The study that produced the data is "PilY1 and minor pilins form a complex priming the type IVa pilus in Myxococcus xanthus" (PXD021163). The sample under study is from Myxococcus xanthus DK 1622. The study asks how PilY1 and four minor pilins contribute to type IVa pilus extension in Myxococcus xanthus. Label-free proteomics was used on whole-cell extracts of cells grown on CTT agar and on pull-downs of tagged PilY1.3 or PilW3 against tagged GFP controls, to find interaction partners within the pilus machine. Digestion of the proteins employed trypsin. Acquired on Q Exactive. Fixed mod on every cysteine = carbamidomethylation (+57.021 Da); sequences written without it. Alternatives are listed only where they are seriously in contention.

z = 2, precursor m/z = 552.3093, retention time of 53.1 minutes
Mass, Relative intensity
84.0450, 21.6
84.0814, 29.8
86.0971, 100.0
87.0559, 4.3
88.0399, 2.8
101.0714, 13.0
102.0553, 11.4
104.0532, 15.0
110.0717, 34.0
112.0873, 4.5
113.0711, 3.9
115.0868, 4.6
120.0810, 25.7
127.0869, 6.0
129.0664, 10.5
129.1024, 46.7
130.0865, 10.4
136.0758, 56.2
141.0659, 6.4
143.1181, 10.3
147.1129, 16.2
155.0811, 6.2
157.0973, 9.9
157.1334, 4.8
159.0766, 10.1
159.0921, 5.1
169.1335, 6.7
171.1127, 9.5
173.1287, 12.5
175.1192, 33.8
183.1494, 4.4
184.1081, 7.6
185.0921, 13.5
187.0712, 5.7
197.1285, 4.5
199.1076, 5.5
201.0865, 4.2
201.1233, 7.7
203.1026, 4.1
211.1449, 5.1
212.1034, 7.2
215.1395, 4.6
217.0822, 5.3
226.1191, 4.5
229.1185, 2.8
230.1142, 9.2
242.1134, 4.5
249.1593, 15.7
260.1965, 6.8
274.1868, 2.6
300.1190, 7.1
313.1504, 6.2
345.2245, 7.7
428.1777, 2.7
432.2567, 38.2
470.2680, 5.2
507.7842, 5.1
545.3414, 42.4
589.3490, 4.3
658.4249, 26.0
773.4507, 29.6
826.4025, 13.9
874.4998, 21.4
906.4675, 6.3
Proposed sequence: AGTTDLLSAVR
Probability: 99%
Mods: none
Chemical formula: C46H82N14O17
Explained intensity: 51%
Cleavages seen: 9 of 10
Source protein: Putative glutamine amidotransferase domain-containing protein (MXAN_5863, Q1D023)
Species: Myxococcus xanthus
Assigned peaks: y1 = 175.1192; y2 = 274.1868; y3 = 345.2245; y4 = 432.2567; y5 = 545.3414; y6 = 658.4249; y7 = 773.4507; y8 = 874.4998; b2 = 129.0664; b3 = 230.1142; y10-H2O 2+ = 507.7842; b3-H2O = 212.1034; b4-H2O = 313.1504; b5-H2O = 428.1777; a2 = 101.0714; int GT-H2O = 141.0659; int AV-CO = 143.1181; int GT = 159.0766; int AV = 171.1127; int LS-CO = 173.1287; int TT-H2O = 185.0921; int LS = 201.1233; int TT = 203.1026; int TD = 217.0822; int DL = 229.1185; immonium L/I = 86.0971; immonium D = 88.0399; immonium R-NH3 = 112.0873